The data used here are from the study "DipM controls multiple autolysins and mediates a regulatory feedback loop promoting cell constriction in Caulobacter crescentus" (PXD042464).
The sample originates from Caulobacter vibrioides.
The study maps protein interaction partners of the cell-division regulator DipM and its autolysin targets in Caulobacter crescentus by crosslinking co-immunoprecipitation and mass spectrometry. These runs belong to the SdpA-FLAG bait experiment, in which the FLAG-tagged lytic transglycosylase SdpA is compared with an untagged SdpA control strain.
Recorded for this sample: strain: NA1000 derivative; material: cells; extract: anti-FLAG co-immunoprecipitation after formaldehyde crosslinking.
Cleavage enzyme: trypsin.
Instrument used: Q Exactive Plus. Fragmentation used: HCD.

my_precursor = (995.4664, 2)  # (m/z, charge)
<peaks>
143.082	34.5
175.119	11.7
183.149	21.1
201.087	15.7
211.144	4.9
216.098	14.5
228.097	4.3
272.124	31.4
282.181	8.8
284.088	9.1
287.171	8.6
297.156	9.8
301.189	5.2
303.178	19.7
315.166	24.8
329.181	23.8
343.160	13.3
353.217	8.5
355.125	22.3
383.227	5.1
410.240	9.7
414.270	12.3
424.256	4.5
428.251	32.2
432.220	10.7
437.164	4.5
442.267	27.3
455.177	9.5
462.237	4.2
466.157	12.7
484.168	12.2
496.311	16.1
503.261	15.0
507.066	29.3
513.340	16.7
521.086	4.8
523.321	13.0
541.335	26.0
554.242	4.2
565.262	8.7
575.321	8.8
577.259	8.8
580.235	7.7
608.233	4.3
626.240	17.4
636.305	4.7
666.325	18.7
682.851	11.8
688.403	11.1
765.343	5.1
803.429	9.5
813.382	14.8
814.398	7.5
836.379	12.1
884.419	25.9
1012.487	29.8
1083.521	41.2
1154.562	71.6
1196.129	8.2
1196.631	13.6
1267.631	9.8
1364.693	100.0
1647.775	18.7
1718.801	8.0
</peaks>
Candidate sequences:
#1 AAEAQ[-17.0265]GDPIAAQAFYAEGAR | moderate
Neutral mass: 1988.918 Da
Fragment ions: 143.082 b2 | 175.119 y1 | 183.149 PI-CO internal | 201.087 AE internal | 211.144 PI internal | 272.124 b3 | 282.181 PIA internal | 284.088 Q[-17.0265]GD internal | 303.178 y3 | 315.166 a4 | 343.160 b4 | 353.217 PIAA internal | 355.125 AQ[-17.0265]GD internal | 432.220 y4 | 437.164 b5-NH3 | 503.261 y5 | 608.233 b7-H2O | 626.240 b7 | 666.325 y6 | 682.851 y13++ | 813.382 y7 | 836.379 b9 | 884.419 y8 | 1012.487 y9 | 1083.521 y10 | 1154.562 y11 | 1267.631 y12 | 1364.693 y13 | 1647.775 y16 | 1718.801 y17